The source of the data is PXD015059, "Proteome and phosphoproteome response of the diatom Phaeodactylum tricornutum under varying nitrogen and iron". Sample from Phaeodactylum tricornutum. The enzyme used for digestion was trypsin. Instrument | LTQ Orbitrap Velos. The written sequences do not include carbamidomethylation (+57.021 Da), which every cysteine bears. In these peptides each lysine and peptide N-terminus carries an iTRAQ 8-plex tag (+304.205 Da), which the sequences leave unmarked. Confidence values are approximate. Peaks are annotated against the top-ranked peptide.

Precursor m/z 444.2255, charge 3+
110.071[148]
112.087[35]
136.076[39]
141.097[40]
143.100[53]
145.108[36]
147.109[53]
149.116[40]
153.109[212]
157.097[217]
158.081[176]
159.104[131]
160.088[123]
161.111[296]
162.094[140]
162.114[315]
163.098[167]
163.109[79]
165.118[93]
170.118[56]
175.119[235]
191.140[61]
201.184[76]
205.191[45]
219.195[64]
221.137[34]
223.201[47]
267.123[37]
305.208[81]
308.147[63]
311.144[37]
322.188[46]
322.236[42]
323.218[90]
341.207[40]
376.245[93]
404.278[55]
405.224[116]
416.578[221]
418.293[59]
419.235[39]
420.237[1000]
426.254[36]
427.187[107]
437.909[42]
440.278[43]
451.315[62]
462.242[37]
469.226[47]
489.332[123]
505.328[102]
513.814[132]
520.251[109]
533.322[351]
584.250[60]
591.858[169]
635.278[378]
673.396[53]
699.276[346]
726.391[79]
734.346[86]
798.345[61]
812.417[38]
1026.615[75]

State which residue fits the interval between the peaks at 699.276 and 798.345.
The gap equals 99.069 and corresponds to valine (V), which has a residue mass of 99.068.

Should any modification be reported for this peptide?
Yes. What should be reported: oxidation on M6.

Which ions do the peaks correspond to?
175.12	y1+
322.19	y2+
469.23	y3+
584.25	y4+
699.28	y5+
798.35	y6+
420.24	b1+
533.32	b2+
405.22	y3-CH4SO+
520.25	y4-CH4SO+
635.28	y5-CH4SO+
734.35	y6-CH4SO+
505.33	a2+
112.09	imm. R-NH3

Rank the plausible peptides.
DIVDDM(+15.99)FR (99%)